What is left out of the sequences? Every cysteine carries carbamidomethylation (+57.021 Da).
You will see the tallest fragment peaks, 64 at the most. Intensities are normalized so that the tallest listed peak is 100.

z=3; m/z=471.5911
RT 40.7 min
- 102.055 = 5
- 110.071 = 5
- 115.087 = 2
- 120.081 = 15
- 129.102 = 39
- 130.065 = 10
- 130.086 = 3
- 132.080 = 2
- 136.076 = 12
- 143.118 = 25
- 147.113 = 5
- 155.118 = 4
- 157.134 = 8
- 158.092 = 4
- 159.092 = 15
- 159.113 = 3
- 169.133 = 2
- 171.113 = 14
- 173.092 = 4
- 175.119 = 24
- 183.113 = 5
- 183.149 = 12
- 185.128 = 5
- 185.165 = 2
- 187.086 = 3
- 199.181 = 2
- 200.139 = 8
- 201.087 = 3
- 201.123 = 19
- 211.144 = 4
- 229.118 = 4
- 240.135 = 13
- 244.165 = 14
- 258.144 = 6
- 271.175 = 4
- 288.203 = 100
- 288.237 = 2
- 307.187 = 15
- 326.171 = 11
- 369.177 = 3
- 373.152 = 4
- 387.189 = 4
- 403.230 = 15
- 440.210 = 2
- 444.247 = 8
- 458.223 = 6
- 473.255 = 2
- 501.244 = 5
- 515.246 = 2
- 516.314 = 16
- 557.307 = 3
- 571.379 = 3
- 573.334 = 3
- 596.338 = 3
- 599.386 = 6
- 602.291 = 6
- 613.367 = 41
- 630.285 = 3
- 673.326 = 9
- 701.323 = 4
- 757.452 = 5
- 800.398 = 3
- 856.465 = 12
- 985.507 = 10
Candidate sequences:
1) VAEKEGWPLDIR (99%)
Modifications: none
Elemental formula: C64H101N17O19
Theoretical neutral mass: 1411.7460 Da
Intensity explained: 67%
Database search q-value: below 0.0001
Organism: Homo sapiens
Observed mass: 1411.751 Da
Annotated peaks: 102.055 (Imm-E); 143.118 (a(2)); 158.092 (y(1)-17); 159.092 (Imm-W); 171.113 (b(2)); 173.092 (internal-AE-28); 175.119 (y(1)); 183.149 (internal-PL-28); 201.087 (internal-AE); 201.123 (internal-LD-28); 211.144 (internal-PL); 229.118 (internal-LD); 240.135 (internal-EK-18); 258.144 (internal-EK); 271.175 (y(2)-17); 288.203 (y(2)); 307.187 (y(5)(2+)); 326.171 (internal-PLD); 369.177 (internal-EKE-18); 373.152 (internal-EGW); 387.189 (internal-EKE); 403.230 (y(3)); 458.223 (internal-AEKE); 501.244 (internal-KEGW); 516.314 (y(4)); 557.307 (y(9)(2+)); 596.338 (y(5)-17); 613.367 (y(5)); 800.398 (b(7)); 856.465 (y(7)); 985.507 (y(8))

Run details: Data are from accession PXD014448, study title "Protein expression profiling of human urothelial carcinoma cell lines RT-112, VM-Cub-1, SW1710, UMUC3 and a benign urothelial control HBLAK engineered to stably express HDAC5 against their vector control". The origin of the sample is Homo sapiens. The sample: strain: RT-112; material: cultured cells; genotype: HDAC5 overexpression (lentiviral); health: urothelial carcinoma; medium: DMEM GlutaMAX with 10% fetal calf serum. Enzyme used for proteolysis: trypsin. Acquisition details: instrument Q Exactive, fragmentation HCD.